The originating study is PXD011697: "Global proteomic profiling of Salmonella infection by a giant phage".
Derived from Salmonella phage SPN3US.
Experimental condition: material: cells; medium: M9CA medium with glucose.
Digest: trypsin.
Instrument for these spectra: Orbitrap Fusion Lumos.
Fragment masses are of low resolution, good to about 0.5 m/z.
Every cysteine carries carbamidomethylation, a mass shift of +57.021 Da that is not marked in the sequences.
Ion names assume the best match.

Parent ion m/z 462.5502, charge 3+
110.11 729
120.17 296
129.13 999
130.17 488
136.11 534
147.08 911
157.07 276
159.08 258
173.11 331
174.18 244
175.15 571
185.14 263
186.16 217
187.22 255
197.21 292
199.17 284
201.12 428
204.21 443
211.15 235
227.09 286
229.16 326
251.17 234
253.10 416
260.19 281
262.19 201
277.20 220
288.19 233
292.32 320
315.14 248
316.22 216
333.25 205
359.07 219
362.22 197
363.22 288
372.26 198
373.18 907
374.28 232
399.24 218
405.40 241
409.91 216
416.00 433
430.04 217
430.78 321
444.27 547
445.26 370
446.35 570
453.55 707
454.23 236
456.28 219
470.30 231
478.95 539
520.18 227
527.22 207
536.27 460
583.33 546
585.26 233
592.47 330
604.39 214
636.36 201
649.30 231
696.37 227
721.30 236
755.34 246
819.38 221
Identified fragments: 147.08 (y1), 373.18 (y3), 187.22 (y3^2), 520.18 (y4), 649.30 (y5), 819.38 (y7), 478.95 (y8^2), 536.27 (y9^2), 636.36 (y11^2), 315.14 (b3), 430.04 (b4), 129.13 (y1-H2O), 185.14 (b2-NH3), 110.11 (imm H), 374.28 (y3 13C)
Candidates:
1. NSLDHGIEM[+15.9949]PEK	secure
Mods: oxidation on M9 | Chemical formula: C57H92N16O22S | Share of listed intensity explained: 30% | Cleavages seen: 8 of 11 | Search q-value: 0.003